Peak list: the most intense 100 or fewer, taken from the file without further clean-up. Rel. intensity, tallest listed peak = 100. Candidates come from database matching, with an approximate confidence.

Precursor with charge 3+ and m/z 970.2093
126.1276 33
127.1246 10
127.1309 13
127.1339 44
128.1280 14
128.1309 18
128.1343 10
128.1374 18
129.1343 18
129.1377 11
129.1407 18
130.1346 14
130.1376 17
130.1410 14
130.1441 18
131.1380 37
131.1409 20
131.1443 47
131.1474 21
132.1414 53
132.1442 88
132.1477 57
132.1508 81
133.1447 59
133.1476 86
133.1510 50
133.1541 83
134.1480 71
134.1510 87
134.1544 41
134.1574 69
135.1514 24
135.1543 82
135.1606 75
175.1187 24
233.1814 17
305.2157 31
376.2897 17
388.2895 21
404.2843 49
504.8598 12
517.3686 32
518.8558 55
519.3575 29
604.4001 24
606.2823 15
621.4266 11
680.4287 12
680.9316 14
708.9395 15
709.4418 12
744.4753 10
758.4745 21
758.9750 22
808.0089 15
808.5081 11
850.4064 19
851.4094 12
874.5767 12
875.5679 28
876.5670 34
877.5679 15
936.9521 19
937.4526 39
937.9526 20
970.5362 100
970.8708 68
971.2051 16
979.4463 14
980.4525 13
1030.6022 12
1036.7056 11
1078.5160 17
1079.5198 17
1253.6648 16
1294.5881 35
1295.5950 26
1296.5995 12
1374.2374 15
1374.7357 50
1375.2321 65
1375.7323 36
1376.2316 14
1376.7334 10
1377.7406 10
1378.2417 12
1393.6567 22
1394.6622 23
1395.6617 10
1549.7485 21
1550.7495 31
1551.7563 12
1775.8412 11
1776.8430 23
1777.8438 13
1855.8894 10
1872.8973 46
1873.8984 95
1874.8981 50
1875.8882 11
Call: (tmtpro)-VLSK(tmtpro)PPEGVVSEVEMLSSQER
Confidence: high, 90%
Mods: a TMTpro tag on the N-terminus and a TMTpro tag on K4; Elemental formula: C114[13C]14H216N28[15N]4O41S; Error: +6.5 ppm; Cleavages seen: 14 of 20; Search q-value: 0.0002; Protein: A-kinase anchor protein 12 (AKAP12, Q02952); Residues: 488-508; Organism: Homo sapiens; Order not shown by the fragments: P6-E7, S11-E12, M15-L16, S17-E20
Peak labels: 126.1276 (tag reporter), 127.1246 (tag reporter), 127.1309 (tag reporter), 127.1339 (tag reporter), 128.1280 (tag reporter), 128.1309 (tag reporter), 128.1343 (tag reporter), 128.1374 (tag reporter), 129.1343 (tag reporter), 129.1377 (tag reporter), 129.1407 (tag reporter), 130.1346 (tag reporter), 130.1376 (tag reporter), 130.1410 (tag reporter), 130.1441 (tag reporter), 131.1380 (tag reporter), 131.1409 (tag reporter), 131.1443 (tag reporter), 131.1474 (tag reporter), 132.1414 (tag reporter), 132.1442 (tag reporter), 132.1477 (tag reporter), 132.1508 (tag reporter), 133.1447 (tag reporter), 133.1476 (tag reporter), 133.1510 (tag reporter), 133.1541 (tag reporter), 134.1480 (tag reporter), 134.1510 (tag reporter), 134.1544 (tag reporter), 134.1574 (tag reporter), 135.1514 (tag reporter), 135.1543 (tag reporter), 135.1606 (tag reporter), 175.1187 (y1), 305.2157 (cleaved tag), 376.2897 (a1), 404.2843 (b1), 517.3686 (b2), 518.8558 (b4++), 519.3575 (b4++ isotope), 604.4001 (b3), 606.2823 (y5), 680.4287 (b7++), 680.9316 (b7++ isotope), 708.9395 (b8++), 709.4418 (b8++ isotope), 758.4745 (b9++), 758.9750 (b9++ isotope), 808.0089 (b10++), 808.5081 (b10++ isotope), 850.4064 (y7), 851.4094 (y7 isotope), 936.9521 (y17++), 937.4526 (y17++ isotope), 937.9526 (y17++ 2nd isotope), 979.4463 (y8), 980.4525 (y8 isotope), 1036.7056 (b4), 1078.5160 (y9), 1079.5198 (y9 isotope), 1294.5881 (y11), 1295.5950 (y11 isotope), 1296.5995 (y11 2nd isotope), 1393.6567 (y12), 1394.6622 (y12 isotope), 1395.6617 (y12 2nd isotope), 1549.7485 (y14), 1550.7495 (y14 isotope), 1551.7563 (y14 2nd isotope), 1775.8412 (y16), 1776.8430 (y16 isotope), 1777.8438 (y16 2nd isotope), 1855.8894 (y17-NH3), 1872.8973 (y17), 1873.8984 (y17 isotope), 1874.8981 (y17 2nd isotope), 1875.8882 (y17 3rd isotope)

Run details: Species of origin: Homo sapiens. Sample conditions: material: cells. Proteins were digested with trypsin. These are HCD spectra.